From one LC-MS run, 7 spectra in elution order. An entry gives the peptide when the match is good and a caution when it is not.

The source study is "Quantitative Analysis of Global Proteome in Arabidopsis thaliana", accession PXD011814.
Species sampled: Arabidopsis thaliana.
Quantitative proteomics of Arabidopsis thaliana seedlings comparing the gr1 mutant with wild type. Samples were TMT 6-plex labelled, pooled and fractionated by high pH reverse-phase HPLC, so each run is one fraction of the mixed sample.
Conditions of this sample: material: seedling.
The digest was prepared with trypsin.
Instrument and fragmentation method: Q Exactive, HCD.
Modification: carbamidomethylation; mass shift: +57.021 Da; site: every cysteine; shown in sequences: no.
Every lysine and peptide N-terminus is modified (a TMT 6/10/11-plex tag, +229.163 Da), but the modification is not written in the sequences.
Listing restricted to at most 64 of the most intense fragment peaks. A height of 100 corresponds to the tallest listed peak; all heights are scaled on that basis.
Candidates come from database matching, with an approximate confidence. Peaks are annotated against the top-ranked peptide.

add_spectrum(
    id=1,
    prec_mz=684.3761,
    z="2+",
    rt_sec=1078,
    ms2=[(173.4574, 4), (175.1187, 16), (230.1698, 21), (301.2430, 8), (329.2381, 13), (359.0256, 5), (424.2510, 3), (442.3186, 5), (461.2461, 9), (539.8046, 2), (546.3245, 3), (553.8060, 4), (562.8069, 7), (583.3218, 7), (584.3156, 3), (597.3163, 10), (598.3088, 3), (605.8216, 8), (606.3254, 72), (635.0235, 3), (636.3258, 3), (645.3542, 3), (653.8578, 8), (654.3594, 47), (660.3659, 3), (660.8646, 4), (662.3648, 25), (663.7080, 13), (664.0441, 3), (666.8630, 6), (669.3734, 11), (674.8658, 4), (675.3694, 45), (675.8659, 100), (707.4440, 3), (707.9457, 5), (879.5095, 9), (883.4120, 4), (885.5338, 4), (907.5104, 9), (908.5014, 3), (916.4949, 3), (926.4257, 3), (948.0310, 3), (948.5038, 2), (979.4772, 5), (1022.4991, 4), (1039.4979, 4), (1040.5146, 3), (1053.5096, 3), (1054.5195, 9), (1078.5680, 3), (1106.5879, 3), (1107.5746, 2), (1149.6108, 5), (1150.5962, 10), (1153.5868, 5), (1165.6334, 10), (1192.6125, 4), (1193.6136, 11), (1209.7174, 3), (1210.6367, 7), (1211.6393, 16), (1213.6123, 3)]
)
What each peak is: y1 = 175.1187, intact tag = 230.1698, a1 = 301.2430, b1 = 329.2381, b2 = 442.3186, y4 = 461.2461, parent-H2O²⁺ = 675.3694, parent-NH3²⁺ = 675.8659, a6 = 879.5095, b6 = 907.5104, y8 = 926.4257, y9-NH3 = 1022.4991, y9 = 1039.4979, b8 = 1106.5879, a9 = 1165.6334, b9 = 1193.6136
Match: VITVNEAQSR plus a sodium ion in place of a proton (+21.982 Da), site not determined, probability 40%

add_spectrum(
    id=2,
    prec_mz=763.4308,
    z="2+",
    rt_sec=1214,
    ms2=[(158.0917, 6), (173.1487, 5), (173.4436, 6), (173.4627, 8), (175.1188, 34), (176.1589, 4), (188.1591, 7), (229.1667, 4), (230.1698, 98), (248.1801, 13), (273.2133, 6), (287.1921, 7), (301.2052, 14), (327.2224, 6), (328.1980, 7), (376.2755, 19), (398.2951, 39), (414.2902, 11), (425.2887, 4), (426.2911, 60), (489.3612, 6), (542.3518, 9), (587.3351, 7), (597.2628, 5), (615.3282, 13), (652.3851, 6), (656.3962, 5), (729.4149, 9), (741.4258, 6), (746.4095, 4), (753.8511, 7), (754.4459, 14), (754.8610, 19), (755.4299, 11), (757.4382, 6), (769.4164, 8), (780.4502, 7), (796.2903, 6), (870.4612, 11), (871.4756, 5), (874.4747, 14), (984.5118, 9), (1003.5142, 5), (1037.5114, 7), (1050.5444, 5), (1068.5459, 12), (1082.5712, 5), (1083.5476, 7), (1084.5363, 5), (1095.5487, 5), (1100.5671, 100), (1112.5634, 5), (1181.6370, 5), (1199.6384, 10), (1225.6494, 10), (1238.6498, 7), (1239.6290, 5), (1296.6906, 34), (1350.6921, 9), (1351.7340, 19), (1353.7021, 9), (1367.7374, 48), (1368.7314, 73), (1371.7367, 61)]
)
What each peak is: y1-NH3 = 158.0917, y1 = 175.1188, intact tag = 230.1698, b1 = 327.2224, y3-NH3 = 328.1980, a2 = 398.2951, b2 = 426.2911, b4 = 652.3851, y7 = 746.4095, b5 = 780.4502, y8 = 874.4747, y9 = 1003.5142, b8-H2O = 1050.5444, b8 = 1068.5459, y10-H2O = 1082.5712, y10-NH3 = 1083.5476, y10 = 1100.5671, b9 = 1181.6370, y11 = 1199.6384, b10 = 1238.6498, b11 = 1351.7340
Match: PVPEQNSSLGLR, probability 99%
Chemical formula: C63[13C]4H113N18[15N]O21
Theoretical neutral mass: 1524.8463 Da
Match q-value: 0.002

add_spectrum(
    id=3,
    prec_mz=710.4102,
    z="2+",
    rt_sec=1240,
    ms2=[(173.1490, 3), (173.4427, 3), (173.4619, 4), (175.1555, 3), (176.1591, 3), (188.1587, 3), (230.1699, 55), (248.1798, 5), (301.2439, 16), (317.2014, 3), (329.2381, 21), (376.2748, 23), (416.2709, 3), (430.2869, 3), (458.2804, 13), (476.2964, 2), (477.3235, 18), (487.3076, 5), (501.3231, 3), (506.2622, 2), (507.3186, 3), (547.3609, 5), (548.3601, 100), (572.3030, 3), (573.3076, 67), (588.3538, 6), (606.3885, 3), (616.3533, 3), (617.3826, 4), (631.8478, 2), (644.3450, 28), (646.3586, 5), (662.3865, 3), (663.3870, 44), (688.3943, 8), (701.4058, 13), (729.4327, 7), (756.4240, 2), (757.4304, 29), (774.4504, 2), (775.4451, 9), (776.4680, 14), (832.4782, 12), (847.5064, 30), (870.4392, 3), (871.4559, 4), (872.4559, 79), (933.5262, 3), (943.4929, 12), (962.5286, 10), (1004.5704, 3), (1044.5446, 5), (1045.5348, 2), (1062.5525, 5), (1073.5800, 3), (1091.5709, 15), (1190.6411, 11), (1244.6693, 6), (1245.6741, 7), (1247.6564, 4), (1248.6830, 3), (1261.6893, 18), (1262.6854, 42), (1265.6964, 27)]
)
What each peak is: intact tag = 230.1699, a1 = 301.2439, b1 = 329.2381, y1 = 376.2748, a2 = 430.2869, b2 = 458.2804, y2 = 477.3235, y3 = 548.3601, b3 = 573.3076, a4 = 616.3533, b4 = 644.3450, y4-NH3 = 646.3586, y4 = 663.3870, parent-H2O²⁺ = 701.4058, a5 = 729.4327, b5 = 757.4304, y5 = 776.4680, y6 = 847.5064, b6 = 872.4559, b7 = 943.4929, y7 = 962.5286, b8 = 1044.5446, y8 = 1091.5709
Match: VEDALN(deam)ATK, probability 99%
Chemical formula: C56[13C]8H108N12[15N]2O21
Theoretical neutral mass: 1418.8023 Da
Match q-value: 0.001

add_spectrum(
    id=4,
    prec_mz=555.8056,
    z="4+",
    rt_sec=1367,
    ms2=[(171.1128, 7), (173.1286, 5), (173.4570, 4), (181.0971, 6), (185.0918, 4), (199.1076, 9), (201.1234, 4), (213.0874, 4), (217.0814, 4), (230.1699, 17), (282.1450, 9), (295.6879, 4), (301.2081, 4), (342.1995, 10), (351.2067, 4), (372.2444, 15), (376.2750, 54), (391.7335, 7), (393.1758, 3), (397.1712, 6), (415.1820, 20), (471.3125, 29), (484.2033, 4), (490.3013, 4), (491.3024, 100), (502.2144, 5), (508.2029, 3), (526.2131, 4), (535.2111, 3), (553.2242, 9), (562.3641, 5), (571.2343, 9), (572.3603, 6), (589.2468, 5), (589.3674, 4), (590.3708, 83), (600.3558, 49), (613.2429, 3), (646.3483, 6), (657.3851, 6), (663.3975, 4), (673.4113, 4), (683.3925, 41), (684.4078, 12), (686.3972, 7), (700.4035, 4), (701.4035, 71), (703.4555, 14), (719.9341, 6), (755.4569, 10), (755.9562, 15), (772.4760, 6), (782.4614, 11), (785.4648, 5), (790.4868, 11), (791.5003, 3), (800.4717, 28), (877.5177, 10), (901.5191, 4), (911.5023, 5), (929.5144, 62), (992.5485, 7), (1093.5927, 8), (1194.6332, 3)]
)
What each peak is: internal AV = 171.1128, internal TV-CO = 173.1286, internal PT-H2O = 181.0971, internal PT = 199.1076, internal TV = 201.1234, internal TD = 217.0814, intact tag = 230.1699, y3²⁺ = 295.6879, b1 = 301.2081, b2 = 372.2444, y1 = 376.2750, internal PTTD = 415.1820, b3 = 471.3125, y2 = 491.3024, internal PTTDS = 502.2144, y3-H2O = 572.3603, internal PTTDSS = 589.2468, y3 = 590.3708, b4 = 600.3558, y10²⁺ = 646.3483, a5 = 673.4113, b5-H2O = 683.3925, b5 = 701.4035, y4 = 703.4555, y5-H2O = 772.4760, b6-H2O = 782.4614, y5 = 790.4868, b6 = 800.4717, y6 = 877.5177, a7 = 901.5191, b7-H2O = 911.5023, b7 = 929.5144, y7 = 992.5485, y8 = 1093.5927, y9 = 1194.6332
Match: AAVETVEPTTDSSIVDK, probability 99%
Chemical formula: C90[13C]8H164N20[15N]2O35
Theoretical neutral mass: 2219.1939 Da
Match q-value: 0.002
Specificity: one end was not made by the enzyme

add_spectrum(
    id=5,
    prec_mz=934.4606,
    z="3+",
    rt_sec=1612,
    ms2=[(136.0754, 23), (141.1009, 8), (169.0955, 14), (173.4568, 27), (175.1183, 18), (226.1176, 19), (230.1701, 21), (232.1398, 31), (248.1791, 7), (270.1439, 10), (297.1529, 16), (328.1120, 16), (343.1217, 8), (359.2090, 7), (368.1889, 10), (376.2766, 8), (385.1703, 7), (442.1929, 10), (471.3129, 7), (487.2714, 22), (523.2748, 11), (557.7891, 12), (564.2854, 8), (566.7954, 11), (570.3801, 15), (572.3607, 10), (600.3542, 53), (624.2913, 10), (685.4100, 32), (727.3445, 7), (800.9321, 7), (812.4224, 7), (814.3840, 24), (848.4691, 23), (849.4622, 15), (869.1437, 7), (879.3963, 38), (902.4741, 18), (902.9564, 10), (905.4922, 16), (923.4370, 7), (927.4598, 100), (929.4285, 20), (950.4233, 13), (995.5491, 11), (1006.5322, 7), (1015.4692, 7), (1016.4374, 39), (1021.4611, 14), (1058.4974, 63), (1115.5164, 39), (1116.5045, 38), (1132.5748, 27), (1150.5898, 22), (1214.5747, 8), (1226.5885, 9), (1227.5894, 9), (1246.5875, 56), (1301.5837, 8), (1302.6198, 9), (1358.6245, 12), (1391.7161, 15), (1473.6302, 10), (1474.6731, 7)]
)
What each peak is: Y immonium = 136.0754, y1 = 175.1183, intact tag = 230.1701, y2 = 232.1398, internal APT = 270.1439, internal PQA = 297.1529, internal PQAA = 368.1889, b2 = 471.3129, b3 = 570.3801, b4 = 685.4100, b5 = 848.4691, y8 = 879.3963, b6 = 905.4922, y9 = 950.4233, b7 = 1006.5322, y10 = 1021.4611, y21²⁺ = 1058.4974, b9-H2O = 1132.5748, b9 = 1150.5898, y12 = 1246.5875, b12 = 1391.7161
Match: QLVDYGTGSLGAYPQAAPTNYGN(deam)GR with an M+1 precursor, probability 70%; alternatively QLVDYGTGSLGAYPQAAPTN(deam)YGNGR with an M+1 precursor, probability 5%

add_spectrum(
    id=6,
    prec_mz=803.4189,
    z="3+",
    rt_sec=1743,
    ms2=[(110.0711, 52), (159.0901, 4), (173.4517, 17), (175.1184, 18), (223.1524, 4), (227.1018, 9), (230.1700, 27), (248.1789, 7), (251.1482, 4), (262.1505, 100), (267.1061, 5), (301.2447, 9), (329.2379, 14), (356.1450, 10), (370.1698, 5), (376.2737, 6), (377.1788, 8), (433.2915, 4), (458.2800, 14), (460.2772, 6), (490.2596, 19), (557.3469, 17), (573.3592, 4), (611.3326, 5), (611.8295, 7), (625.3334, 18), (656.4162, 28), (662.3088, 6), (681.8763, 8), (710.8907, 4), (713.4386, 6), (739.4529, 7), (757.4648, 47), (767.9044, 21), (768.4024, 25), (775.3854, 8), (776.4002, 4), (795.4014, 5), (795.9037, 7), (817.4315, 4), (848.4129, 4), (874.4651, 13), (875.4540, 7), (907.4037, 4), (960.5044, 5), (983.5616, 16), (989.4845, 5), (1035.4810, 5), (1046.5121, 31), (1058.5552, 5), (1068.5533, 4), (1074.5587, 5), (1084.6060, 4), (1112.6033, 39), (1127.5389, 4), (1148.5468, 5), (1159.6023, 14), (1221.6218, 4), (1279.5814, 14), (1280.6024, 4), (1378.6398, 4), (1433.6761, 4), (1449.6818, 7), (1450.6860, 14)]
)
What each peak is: H immonium = 110.0711, y1 = 175.1184, internal PE = 227.1018, intact tag = 230.1700, internal HL = 251.1482, y2 = 262.1505, internal EH = 267.1061, a1 = 301.2447, b1 = 329.2379, internal PEE = 356.1450, y3 = 377.1788, b2 = 458.2800, y4 = 490.2596, b3 = 557.3469, b9²⁺ = 625.3334, b4 = 656.4162, y6 = 662.3088, b10²⁺ = 681.8763, b5-H2O = 739.4529, b5 = 757.4648, b12²⁺ = 767.9044, b12²⁺ isotope = 768.4024, y7 = 775.3854, b13²⁺ = 817.4315, y8 = 874.4651, b7 = 983.5616, y9 = 989.4845, y10 = 1046.5121, a8 = 1084.6060, b8 = 1112.6033, y11 = 1159.6023
Match: VEVVTPEEHLGDVIGDLN(deam)SR, probability 99%
Chemical formula: C101[13C]4H171N26[15N]O37
Theoretical neutral mass: 2407.2434 Da
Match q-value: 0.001

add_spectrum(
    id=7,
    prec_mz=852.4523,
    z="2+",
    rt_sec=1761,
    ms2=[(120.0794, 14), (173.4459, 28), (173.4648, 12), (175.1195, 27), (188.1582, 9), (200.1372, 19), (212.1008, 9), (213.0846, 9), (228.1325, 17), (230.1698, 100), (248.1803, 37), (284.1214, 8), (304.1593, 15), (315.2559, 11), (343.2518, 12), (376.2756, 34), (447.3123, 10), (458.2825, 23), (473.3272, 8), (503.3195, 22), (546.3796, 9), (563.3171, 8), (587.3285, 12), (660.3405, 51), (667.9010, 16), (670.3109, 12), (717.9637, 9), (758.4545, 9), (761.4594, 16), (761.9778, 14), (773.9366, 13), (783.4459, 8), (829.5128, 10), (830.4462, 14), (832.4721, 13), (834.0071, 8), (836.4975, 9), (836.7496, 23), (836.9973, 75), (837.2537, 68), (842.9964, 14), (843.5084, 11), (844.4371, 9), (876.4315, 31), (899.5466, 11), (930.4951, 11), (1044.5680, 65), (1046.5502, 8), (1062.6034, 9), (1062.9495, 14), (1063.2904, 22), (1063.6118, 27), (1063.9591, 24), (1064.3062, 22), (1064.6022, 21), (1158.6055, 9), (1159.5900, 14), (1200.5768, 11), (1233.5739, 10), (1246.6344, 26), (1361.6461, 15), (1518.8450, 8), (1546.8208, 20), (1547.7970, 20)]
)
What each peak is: y1 = 175.1195, internal GVA = 228.1325, intact tag = 230.1698, y2 = 304.1593, a1 = 315.2559, b1 = 343.2518, b2 = 458.2825, b4 = 660.3405, y10 = 1044.5680, b10 = 1158.6055, y11 = 1159.5900, y12 = 1246.6344, y13 = 1361.6461
Match: IDSN(deam)GVASALLEER, probability 99%
Chemical formula: C69[13C]4H123N18[15N]O27
Theoretical neutral mass: 1702.8940 Da
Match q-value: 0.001